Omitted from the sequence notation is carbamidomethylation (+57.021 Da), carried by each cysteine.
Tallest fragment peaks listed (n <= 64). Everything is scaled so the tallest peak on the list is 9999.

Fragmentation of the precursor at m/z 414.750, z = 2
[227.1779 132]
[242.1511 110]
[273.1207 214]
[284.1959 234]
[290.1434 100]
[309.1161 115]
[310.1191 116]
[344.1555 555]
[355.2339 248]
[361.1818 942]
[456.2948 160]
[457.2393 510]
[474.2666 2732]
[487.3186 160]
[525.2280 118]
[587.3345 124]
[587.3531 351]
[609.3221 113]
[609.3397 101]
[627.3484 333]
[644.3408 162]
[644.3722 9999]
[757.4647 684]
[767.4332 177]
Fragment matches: y2 290.1434; y3 361.1818; y4 474.2666; y5 587.3531; y6 644.3722; y7 757.4647; b3 242.1511; b4 355.2339; y2-NH3 273.1207; y3-NH3 344.1555; y4-NH3 457.2393; y6-NH3 627.3484; int LGL 284.1959
Assignment: ALGLLADR (99%)
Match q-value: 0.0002
Protein's organism: Caulobacter vibrioides
Neutral mass: 827.485 Da
Order not fixed by the main ion series: D7-R8

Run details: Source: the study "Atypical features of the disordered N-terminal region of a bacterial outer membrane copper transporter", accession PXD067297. The sample material stems from Caulobacter vibrioides NA1000. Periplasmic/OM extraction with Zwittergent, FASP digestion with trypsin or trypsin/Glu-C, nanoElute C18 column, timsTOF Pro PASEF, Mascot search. Experimental condition: strain: NA1000; medium: PYE. Cleaved with trypsin. Instrument of acquisition: timsTOF Pro.